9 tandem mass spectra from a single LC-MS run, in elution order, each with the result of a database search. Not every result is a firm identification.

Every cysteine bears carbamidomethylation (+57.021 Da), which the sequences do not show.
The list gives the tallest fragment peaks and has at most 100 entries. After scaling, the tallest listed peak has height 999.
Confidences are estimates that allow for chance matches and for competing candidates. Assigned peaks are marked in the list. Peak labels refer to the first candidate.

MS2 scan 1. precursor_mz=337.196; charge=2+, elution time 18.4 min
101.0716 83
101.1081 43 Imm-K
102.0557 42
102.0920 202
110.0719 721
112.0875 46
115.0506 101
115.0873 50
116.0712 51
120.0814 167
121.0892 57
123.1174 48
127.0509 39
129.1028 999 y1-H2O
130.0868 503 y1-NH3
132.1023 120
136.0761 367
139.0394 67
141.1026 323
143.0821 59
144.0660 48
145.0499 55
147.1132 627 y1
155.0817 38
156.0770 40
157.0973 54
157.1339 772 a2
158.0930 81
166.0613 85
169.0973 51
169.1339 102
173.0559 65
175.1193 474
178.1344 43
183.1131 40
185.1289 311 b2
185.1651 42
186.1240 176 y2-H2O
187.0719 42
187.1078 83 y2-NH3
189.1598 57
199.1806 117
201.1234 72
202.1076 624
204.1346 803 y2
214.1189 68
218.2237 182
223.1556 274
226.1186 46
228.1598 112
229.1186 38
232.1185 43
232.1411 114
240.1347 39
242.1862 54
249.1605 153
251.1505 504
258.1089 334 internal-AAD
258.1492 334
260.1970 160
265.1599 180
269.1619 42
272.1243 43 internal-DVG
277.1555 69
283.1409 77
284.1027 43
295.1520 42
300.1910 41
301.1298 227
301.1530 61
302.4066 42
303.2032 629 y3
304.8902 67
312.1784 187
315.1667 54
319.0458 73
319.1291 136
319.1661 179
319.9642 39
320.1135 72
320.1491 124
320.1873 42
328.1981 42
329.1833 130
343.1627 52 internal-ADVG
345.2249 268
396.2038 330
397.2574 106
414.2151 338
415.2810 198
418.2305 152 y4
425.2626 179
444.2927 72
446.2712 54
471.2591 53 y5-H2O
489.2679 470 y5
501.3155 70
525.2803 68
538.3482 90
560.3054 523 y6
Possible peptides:
1) LAADVGK: fairly confident, 90%
Chemical formula: C29H52N8O10
Share of listed intensity explained: 38%
Bonds covered: 6 of 6

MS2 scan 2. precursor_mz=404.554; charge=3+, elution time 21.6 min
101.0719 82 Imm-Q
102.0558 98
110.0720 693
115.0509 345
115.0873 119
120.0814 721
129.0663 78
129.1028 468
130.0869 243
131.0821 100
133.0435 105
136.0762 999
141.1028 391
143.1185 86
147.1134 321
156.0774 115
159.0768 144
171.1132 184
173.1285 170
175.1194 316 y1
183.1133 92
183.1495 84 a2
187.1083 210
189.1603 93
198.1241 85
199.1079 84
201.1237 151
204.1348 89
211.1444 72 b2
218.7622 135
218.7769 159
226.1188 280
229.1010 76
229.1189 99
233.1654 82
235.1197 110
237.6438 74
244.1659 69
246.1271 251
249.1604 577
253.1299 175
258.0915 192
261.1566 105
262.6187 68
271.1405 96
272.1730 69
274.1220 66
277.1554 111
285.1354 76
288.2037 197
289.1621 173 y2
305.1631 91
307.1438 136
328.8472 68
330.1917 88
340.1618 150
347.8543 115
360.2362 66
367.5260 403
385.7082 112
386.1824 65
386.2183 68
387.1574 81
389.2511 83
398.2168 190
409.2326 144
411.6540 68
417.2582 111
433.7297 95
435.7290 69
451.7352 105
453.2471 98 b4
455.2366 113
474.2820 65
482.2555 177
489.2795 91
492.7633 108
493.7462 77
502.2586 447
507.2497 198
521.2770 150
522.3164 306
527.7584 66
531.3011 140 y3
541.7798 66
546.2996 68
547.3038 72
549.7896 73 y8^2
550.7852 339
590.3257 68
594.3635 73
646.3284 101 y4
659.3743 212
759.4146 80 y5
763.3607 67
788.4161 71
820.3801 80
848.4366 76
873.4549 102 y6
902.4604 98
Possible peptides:
1) LPQNLDK[GG]NR: fairly confident, 90%
Chemical formula: C50H86N18O17
Share of listed intensity explained: 8%
Bonds covered: 8 of 8
Source protein: Tyrosine-protein phosphatase non-receptor type 3 (PTPN3, P26045)
Taxon: Homo sapiens

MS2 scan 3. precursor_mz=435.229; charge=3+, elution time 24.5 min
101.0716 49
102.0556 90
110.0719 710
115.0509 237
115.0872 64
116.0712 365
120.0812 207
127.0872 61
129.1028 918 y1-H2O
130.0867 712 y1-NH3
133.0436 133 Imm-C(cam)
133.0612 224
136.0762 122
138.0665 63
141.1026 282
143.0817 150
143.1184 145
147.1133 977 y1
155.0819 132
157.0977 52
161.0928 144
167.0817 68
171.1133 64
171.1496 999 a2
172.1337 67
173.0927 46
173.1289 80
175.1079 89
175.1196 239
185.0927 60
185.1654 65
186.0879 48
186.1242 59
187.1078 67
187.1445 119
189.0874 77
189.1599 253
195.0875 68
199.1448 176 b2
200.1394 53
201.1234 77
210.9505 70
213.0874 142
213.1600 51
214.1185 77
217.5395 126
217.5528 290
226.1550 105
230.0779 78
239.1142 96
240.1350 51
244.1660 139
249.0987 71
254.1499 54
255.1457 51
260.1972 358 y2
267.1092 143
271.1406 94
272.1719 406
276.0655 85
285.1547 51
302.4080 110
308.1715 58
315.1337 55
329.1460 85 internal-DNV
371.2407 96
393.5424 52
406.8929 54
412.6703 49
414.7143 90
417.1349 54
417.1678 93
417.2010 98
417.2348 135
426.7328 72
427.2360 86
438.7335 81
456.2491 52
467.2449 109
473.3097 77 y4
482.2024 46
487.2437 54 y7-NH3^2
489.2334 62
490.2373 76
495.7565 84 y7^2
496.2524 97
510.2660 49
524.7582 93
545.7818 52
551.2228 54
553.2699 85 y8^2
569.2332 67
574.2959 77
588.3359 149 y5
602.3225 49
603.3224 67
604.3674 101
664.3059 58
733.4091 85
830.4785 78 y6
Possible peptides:
1) VVDCK[GG]DNVIK: fairly confident, 95%
Chemical formula: C54H94N16O19S
Share of listed intensity explained: 35%
Bonds covered: 7 of 9
Source protein: Dynein regulatory complex subunit 2 (CCDC65, Q8IXS2)
Taxon: Homo sapiens

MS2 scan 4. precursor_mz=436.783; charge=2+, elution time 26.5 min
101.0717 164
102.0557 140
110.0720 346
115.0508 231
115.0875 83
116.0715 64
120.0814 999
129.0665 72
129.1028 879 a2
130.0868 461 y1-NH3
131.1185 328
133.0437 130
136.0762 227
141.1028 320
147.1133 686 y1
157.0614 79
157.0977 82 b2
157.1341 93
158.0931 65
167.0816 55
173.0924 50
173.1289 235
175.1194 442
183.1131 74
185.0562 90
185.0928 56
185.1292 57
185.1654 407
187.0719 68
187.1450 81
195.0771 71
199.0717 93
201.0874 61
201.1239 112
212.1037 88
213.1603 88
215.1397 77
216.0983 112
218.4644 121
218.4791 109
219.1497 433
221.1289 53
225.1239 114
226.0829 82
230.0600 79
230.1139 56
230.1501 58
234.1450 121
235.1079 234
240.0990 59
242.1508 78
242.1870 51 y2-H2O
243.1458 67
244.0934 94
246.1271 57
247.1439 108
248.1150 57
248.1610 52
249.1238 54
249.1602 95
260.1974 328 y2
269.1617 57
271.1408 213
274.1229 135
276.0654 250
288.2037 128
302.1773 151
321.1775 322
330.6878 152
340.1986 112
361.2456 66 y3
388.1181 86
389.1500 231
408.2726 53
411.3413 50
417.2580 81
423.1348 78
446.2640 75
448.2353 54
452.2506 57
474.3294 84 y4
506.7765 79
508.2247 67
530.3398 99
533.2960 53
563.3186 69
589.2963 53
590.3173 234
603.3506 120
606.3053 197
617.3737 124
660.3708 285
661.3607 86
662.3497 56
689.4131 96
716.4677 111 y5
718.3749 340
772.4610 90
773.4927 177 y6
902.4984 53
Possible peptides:
1) VGK[GG]LTLK: fairly confident, 95%
Chemical formula: C39H73N11O11
Share of listed intensity explained: 19%
Bonds covered: 6 of 6
Source protein: RuvB-like 2 (RUVBL2, Q9Y230)
Taxon: Homo sapiens

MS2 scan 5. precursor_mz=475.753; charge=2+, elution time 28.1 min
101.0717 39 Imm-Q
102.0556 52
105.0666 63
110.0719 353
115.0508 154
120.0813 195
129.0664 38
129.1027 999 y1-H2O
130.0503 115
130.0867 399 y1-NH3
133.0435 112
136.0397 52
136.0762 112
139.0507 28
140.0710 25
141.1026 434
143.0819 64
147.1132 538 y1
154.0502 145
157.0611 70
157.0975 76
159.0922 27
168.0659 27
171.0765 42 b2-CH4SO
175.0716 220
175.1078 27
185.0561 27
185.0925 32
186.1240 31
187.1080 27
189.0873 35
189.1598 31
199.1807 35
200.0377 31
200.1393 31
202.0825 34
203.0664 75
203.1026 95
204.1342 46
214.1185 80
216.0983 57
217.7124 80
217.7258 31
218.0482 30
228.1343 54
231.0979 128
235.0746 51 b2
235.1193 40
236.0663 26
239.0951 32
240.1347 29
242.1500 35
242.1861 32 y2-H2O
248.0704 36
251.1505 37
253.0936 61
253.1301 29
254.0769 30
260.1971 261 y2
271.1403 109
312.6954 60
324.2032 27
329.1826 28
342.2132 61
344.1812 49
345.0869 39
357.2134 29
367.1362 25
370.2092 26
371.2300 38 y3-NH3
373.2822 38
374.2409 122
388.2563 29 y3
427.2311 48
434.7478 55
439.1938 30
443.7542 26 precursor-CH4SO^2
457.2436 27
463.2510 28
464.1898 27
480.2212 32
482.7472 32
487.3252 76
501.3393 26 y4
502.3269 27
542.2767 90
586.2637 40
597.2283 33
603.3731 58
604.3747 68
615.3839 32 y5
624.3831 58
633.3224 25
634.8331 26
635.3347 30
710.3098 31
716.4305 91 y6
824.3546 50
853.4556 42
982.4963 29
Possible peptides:
1) SM[Oxidation]TNLQIK: fairly confident, 90%
Chemical formula: C39H71N11O14S
Share of listed intensity explained: 33%
Bonds covered: 6 of 7
Source protein: ATP-dependent RNA helicase DDX19A (DDX19A, Q9NUU7)
Taxon: Homo sapiens

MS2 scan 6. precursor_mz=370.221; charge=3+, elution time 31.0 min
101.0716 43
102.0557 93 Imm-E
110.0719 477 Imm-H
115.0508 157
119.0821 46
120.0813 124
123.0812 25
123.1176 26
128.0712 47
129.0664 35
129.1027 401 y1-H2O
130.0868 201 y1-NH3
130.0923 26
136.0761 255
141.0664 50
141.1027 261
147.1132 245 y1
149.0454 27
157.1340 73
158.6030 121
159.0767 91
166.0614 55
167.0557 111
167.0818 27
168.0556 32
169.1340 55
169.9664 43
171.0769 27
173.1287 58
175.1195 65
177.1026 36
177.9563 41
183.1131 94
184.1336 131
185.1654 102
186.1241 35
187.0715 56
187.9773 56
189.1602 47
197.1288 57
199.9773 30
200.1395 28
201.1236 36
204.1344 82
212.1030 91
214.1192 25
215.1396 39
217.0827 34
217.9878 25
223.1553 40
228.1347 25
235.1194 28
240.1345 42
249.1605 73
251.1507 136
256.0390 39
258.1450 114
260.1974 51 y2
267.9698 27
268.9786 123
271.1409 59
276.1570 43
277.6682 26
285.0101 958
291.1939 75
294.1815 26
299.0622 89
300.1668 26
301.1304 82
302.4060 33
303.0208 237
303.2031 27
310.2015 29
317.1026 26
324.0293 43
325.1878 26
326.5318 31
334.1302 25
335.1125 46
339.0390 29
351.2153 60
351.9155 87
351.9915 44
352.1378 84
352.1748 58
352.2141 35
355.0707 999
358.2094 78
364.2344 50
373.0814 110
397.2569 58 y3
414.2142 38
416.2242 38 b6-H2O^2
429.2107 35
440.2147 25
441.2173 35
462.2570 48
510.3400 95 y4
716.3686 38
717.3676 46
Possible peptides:
1) K[GG]NEILHLK: tentative, 40%

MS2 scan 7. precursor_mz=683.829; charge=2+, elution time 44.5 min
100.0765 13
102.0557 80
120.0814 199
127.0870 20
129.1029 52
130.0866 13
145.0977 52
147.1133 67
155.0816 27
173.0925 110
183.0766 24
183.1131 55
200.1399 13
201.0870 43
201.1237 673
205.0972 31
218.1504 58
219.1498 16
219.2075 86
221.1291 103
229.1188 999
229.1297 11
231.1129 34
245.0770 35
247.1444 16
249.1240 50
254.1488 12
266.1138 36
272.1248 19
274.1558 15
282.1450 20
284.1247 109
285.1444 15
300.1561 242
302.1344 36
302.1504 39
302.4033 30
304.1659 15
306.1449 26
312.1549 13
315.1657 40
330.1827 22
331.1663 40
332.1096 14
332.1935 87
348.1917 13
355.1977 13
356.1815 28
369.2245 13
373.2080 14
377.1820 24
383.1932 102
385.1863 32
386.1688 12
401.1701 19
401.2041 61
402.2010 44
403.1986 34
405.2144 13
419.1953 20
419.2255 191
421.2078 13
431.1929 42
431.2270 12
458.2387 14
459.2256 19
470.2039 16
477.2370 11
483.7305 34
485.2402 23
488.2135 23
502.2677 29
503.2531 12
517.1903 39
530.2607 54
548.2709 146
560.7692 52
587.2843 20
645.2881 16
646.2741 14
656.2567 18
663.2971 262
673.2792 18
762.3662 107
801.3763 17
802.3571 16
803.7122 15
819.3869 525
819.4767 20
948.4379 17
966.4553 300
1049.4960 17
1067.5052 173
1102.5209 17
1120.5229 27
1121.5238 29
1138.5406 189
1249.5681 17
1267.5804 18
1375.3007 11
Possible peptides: unassigned

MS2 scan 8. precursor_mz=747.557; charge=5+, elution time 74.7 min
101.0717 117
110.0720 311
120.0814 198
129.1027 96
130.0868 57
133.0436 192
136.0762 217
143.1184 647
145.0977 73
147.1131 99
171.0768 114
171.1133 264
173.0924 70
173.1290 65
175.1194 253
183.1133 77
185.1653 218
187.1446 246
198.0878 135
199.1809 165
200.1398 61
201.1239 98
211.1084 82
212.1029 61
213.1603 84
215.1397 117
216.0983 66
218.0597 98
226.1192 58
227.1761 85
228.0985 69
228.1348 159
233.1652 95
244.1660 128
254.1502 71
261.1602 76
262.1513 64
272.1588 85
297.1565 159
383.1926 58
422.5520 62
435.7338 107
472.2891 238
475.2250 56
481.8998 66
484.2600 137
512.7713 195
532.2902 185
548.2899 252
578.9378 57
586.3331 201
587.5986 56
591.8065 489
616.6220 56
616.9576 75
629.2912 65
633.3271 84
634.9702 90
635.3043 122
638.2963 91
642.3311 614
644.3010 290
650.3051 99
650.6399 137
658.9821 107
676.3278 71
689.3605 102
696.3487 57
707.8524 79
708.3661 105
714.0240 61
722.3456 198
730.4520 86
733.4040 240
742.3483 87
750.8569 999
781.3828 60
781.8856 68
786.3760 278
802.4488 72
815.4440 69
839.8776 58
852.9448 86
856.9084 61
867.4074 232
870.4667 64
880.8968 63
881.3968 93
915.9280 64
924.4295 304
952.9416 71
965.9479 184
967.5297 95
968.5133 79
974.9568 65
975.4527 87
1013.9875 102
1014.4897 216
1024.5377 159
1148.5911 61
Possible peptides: unidentified

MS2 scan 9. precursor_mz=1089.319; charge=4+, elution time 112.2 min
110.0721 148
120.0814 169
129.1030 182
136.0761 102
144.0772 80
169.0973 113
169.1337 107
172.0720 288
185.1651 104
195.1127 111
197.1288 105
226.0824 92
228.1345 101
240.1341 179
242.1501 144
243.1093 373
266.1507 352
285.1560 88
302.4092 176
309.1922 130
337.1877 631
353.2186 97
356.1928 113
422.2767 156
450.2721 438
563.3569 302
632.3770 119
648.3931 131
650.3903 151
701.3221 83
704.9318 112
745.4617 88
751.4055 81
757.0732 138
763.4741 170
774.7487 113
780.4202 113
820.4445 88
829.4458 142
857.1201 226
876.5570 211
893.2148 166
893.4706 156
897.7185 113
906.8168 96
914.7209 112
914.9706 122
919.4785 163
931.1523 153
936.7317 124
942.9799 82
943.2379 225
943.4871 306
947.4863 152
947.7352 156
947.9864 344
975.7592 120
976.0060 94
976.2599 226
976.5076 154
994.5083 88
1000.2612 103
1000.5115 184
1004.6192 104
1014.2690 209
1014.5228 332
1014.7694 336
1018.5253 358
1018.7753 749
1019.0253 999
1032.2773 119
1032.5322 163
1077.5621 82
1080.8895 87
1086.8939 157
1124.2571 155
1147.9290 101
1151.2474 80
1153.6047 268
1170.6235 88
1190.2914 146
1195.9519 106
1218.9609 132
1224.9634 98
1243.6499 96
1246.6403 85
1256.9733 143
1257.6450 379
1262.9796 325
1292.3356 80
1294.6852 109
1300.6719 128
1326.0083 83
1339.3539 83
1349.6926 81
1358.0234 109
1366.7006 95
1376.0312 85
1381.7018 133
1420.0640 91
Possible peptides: unknown

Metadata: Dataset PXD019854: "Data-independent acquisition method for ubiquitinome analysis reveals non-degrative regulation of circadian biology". organism=Homo sapiens. Proteins were proteolysed with trypsin. Spectra were recorded on Q Exactive using HCD fragmentation.